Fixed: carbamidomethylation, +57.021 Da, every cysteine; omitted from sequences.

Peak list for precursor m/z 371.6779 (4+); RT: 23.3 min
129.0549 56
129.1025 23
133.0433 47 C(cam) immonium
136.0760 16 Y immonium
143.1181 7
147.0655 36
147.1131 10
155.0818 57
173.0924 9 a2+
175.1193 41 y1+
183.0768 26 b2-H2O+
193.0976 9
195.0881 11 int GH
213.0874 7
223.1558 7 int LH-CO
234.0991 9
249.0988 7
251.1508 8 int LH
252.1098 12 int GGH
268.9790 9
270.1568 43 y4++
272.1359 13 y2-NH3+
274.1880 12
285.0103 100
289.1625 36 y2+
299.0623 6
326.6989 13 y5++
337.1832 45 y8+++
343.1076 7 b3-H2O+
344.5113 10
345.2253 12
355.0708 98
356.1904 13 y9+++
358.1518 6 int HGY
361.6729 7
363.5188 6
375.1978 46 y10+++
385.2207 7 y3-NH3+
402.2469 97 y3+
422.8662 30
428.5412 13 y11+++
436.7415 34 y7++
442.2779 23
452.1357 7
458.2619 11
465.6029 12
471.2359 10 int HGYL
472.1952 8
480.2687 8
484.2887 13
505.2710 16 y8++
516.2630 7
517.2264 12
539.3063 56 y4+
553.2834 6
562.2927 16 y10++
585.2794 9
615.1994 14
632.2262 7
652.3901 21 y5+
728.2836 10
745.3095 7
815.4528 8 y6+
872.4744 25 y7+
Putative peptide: EACGGHGYLHINR - near certain
Modifications: only the fixed ones; Precursor error: +2.6 ppm; Matched intensity: 51%; Cleavages seen: 11 of 12; Protein's organism: Cricetulus griseus

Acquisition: Taxon: Cricetulus griseus. Sample conditions: strain: CHO-K1GS (non-antibody producing); material: cell pellet; medium: CD FortiCHO with 4 mM L-glutamine; treatment: cycloheximide before harvest; dose: 100 µg/ml for 5 min; time: 96 h (exponential phase). Digest: trypsin. Fragment spectra were generated by HCD and measured on Orbitrap Eclipse.